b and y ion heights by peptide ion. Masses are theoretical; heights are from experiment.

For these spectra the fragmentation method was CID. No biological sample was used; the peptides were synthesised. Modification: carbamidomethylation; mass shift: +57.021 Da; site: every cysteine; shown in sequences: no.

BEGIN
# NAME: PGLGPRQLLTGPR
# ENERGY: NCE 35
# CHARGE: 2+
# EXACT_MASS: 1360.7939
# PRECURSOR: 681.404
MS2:
268.166: 15 [b3]
272.172: 28 [y2]
289.674: 1 [b6²⁺]
325.187: 12 [b4]
329.193: 27 [y3]
353.703: 3 [b7²⁺]
392.737: 1 [y7²⁺]
410.245: 6 [b8²⁺]
422.240: 17 [b5]
430.241: 38 [y4]
466.787: 7 [b9²⁺]
470.788: 3 [y8²⁺]
517.311: 8 [b10²⁺]
519.314: 31 [y9²⁺]
543.325: 38 [y5]
545.822: 11 [b11²⁺]
547.825: 24 [y10²⁺]
578.341: 34 [b6]
594.348: 18 [b12²⁺]
604.367: 19 [y11²⁺]
632.878: 31 [y12²⁺]
656.409: 45 [y6]
706.399: 16 [b7]
784.468: 72 [y7]
819.484: 40 [b8]
932.568: 100 [b9]
940.569: 4 [y8]
1033.615: 63 [b10]
1037.621: 3 [y9]
1090.637: 87 [b11]
1094.643: 2 [y10]
1187.690: 39 [b12]
1207.727: 2 [y11]
1264.748: 1 [y12]
END

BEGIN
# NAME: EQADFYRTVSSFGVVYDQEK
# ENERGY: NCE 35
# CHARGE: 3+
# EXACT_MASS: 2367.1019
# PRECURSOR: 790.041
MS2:
258.108: 3 [b2]
260.124: 1 [y4²⁺]
276.155: 3 [y2]
329.146: 3 [b3]
391.190: 3 [y6²⁺]
404.214: 6 [y3]
440.724: 3 [y7²⁺]
444.173: 1 [b4]
469.235: 5 [y8²⁺]
506.230: 2 [b8²⁺]
519.241: 22 [y4]
542.769: 6 [y9²⁺]
555.764: 4 [b9²⁺]
586.285: 2 [y10²⁺]
591.241: 5 [b5]
629.801: 7 [y11²⁺]
642.796: 4 [b11²⁺]
679.335: 1 [y12²⁺]
682.304: 67 [y5]
716.331: 16 [b12²⁺]
729.859: 2 [y13²⁺]
744.841: 15 [b13²⁺]
781.373: 100 [y6]
807.910: 3 [y14²⁺]
843.910: 24 [b15²⁺]
880.441: 20 [y7]
889.441: 4 [y15²⁺]
910.405: 2 [b7]
925.441: 10 [b16²⁺]
937.463: 60 [y8]
962.976: 6 [y16²⁺]
982.955: 6 [b17²⁺]
1011.453: 1 [b8]
1020.489: 7 [y17²⁺]
1046.984: 2 [b18²⁺]
1056.008: 13 [y18²⁺]
1084.531: 10 [y9]
1110.521: 5 [b9]
1120.037: 3 [y19²⁺]
1171.563: 9 [y10]
1197.553: 2 [b10]
1258.595: 18 [y11]
1284.585: 1 [b11]
1431.654: 1 [b12]
1488.675: 1 [b13]
1587.744: 1 [b14]
1686.812: 1 [b15]
END

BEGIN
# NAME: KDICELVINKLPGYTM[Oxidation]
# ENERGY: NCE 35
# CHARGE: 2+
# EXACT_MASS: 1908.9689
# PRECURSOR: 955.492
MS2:
267.101: 1 [y2]
357.213: 2 [b3]
430.164: 3 [y3]
470.234: 2 [y8²⁺]
486.265: 2 [b8²⁺]
487.186: 1 [y4]
517.244: 2 [b4]
543.287: 1 [b9²⁺]
576.310: 1 [y10²⁺]
584.238: 99 [y5]
607.334: 1 [b10²⁺]
646.286: 8 [b5]
663.876: 3 [b11²⁺]
697.323: 20 [y6]
697.373: 20 [y12²⁺]
712.403: 2 [b12²⁺]
740.913: 2 [b13²⁺]
759.371: 13 [b6]
777.389: 2 [y13²⁺]
822.445: 18 [b14²⁺]
825.417: 11 [y7]
833.931: 3 [y14²⁺]
858.439: 42 [b7]
872.969: 37 [b15²⁺]
891.444: 28 [y15²⁺]
939.460: 25 [y8]
971.523: 30 [b8]
1052.544: 32 [y9]
1085.566: 13 [b9]
1151.613: 15 [y10]
1213.661: 18 [b10]
1264.697: 7 [y11]
1326.745: 100 [b11]
1393.740: 2 [y12]
1423.798: 2 [b12]
1480.819: 2 [b13]
1553.770: 2 [y13]
1643.883: 6 [b14]
1666.854: 2 [y14]
1744.930: 1 [b15]
1781.881: 1 [y15]
END

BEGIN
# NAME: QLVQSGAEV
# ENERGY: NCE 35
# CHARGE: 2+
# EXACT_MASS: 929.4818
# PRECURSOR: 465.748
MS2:
242.150: 25 [b2]
247.129: 62 [y2]
318.166: 14 [y3]
341.218: 25 [b3]
375.187: 32 [y4]
469.277: 1 [b4]
556.309: 13 [b5]
590.278: 8 [y6]
613.330: 12 [b6]
684.367: 55 [b7]
689.346: 100 [y7]
802.430: 63 [y8]
813.410: 38 [b8]
END

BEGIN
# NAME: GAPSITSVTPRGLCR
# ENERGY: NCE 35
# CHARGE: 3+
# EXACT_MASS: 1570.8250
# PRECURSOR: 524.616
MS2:
168.078: 1 [y2²⁺]
175.119: 2 [y1]
224.620: 1 [y3²⁺]
226.119: 2 [b3]
253.131: 1 [y4²⁺]
313.151: 4 [b4]
331.182: 1 [y5²⁺]
379.708: 12 [y6²⁺]
426.235: 27 [b5]
430.232: 56 [y7²⁺]
448.234: 1 [y3]
479.766: 15 [y8²⁺]
505.255: 3 [y4]
523.282: 1 [y9²⁺]
527.282: 1 [b6]
534.296: 1 [b11²⁺]
562.807: 2 [b12²⁺]
573.806: 82 [y10²⁺]
614.314: 7 [b7]
619.349: 2 [b13²⁺]
630.348: 22 [y11²⁺]
661.356: 4 [y5]
673.864: 35 [y12²⁺]
699.364: 3 [b14²⁺]
713.383: 26 [b8]
722.390: 100 [y13²⁺]
757.909: 1 [y14²⁺]
758.409: 1 [y6]
814.430: 4 [b9]
859.457: 1 [y7]
911.483: 1 [b10]
1045.557: 1 [y9]
1514.811: 1 [y14]
END

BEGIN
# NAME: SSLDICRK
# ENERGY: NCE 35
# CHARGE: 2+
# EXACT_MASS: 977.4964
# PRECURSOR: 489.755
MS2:
147.113: 3 [y1]
175.071: 9 [b2]
288.668: 12 [y4²⁺]
303.214: 6 [y2]
346.181: 12 [y5²⁺]
402.723: 100 [y6²⁺]
403.182: 100 [b4]
416.703: 2 [b7²⁺]
446.239: 21 [y7²⁺]
463.245: 44 [y3]
516.266: 3 [b5]
576.329: 63 [y4]
676.297: 3 [b6]
691.356: 61 [y5]
804.440: 15 [y6]
832.398: 9 [b7]
891.472: 1 [y7]
END